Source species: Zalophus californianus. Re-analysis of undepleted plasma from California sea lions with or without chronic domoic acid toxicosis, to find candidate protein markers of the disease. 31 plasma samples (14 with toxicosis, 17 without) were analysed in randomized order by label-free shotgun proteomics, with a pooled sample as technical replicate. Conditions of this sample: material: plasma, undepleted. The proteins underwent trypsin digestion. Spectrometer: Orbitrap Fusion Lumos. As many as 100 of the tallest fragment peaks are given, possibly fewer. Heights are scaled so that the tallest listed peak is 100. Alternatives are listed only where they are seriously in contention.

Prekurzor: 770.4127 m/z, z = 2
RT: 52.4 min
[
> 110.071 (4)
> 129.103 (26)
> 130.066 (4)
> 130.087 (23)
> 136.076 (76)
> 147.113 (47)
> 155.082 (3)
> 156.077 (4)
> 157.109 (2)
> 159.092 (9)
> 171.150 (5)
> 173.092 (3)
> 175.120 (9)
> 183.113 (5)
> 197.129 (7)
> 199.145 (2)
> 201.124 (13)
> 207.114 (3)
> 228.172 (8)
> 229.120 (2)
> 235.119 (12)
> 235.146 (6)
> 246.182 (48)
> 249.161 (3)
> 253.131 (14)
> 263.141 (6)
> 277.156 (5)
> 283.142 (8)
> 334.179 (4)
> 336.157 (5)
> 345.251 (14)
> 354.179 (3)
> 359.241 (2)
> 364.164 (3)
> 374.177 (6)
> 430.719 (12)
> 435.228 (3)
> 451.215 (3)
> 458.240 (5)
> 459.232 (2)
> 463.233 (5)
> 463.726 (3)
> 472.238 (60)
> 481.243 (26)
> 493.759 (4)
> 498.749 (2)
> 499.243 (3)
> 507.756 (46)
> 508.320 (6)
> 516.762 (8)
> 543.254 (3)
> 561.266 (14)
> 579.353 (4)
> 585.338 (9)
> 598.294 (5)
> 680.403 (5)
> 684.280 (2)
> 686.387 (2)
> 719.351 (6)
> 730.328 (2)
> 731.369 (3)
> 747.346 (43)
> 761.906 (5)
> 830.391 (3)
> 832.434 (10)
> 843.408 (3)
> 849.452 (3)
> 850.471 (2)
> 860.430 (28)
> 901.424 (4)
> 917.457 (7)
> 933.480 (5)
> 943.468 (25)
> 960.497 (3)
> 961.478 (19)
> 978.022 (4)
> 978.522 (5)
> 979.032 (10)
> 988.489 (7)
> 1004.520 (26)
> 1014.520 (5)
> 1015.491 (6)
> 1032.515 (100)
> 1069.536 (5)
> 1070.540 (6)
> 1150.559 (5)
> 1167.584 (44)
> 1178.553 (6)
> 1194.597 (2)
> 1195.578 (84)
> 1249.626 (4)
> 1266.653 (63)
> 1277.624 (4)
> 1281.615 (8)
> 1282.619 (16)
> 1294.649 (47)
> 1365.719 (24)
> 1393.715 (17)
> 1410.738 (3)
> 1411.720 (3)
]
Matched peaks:
147.11: y1
246.18: y2
345.25: y3
508.32: y4
579.35: y5
680.40: y6
561.27: b5
747.35: b6
374.18: b6^2
860.43: b7
430.72: b7^2
961.48: b8
481.24: b8^2
1032.52: b9
516.76: b9^2
1195.58: b10
598.29: b10^2
1294.65: b11
1393.72: b12
129.10: y1-H2O
130.09: y1-NH3
228.17: y2-H2O
1365.72: y12-H2O
543.25: b5-H2O
843.41: b7-NH3
943.47: b8-H2O
472.24: b8-H2O^2
1015.49: b9-NH3
507.76: b9-H2O^2
1178.55: b10-NH3
1277.62: b11-NH3
719.35: a6
832.43: a7
933.48: a8
1004.52: a9
1167.58: a10
1266.65: a11
761.91: precursor-NH3^2
155.08: TA-H2O internal
171.15: VV-CO internal
173.09: TA internal
199.15: VV internal
235.15: YV-CO internal
263.14: YV internal
334.18: AYV internal
336.16: TAY internal
435.23: TAYV internal
136.08: imm(Y)
159.09: imm(W)
First choice: RESSTWLTAYVVK
ID confidence: almost certain, 99%
Modified residues: none
Formula: C70H110N18O21
Theoretical neutral mass: 1538.8093 Da
Precursor error: +1.0 ppm
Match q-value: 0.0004
Neutral mass: 1538.811 Da
Order not shown by the fragments: R1-T5